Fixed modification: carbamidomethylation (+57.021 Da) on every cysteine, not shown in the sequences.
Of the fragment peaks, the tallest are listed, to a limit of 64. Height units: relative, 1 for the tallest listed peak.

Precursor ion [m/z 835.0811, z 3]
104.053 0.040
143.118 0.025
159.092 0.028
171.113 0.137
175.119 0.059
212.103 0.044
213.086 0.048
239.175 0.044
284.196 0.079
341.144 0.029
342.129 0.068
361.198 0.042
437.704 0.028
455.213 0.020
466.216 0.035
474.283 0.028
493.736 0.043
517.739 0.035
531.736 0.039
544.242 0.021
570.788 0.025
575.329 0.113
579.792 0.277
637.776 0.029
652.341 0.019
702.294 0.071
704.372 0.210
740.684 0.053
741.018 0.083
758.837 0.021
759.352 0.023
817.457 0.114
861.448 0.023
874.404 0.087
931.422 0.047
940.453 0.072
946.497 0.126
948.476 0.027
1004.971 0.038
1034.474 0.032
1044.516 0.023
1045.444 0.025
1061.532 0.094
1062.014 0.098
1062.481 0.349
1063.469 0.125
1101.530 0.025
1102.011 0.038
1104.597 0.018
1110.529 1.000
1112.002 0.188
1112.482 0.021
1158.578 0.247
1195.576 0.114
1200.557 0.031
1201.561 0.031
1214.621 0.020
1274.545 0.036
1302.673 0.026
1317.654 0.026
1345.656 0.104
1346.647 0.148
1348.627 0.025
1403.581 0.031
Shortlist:
1. IGIPNEYRVDGMPDEIETLWR	very strong
Elemental formula: C111H171N29O35S
Theoretical neutral mass: 2502.2213 Da
Precursor mass error: +0.1 ppm
Intensity explained: 68%
Cleavages seen: 16 of 20
Precursor neutral mass: 2502.221 Da
Order not fixed by the main ion series: P4-N5, Y7-D10
Identified fragments:
- immonium M, 104.053
- a2, 143.118
- immonium W, 159.092
- b2, 171.113
- y1, 175.119
- internal-PN, 212.103
- internal-PD, 213.086
- b3, 284.196
- internal-PNE, 341.144
- internal-PDE, 342.129
- y2, 361.198
- internal-PDEI, 455.213
- y3, 474.283
- b10-NH3(2+), 570.788
- y4, 575.329
- y9(2+), 579.792
- y5, 704.372
- y18(3+), 740.684
- y18(3+) iso1, 741.018
- y6, 817.457
- y15(2+), 940.453
- y7, 946.497
- y16(2+), 1004.971
- y8, 1061.532
- y18-NH3(2+), 1102.011
- y18(2+), 1110.529
- y9, 1158.578
- y20(2+), 1195.576
- b11, 1214.621
- a12, 1317.654
- b12, 1345.656
- y11, 1346.647

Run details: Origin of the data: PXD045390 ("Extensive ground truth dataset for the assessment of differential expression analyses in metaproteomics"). Protease for the digest: trypsin. Spectra were recorded on Orbitrap Exploris 480 using HCD fragmentation.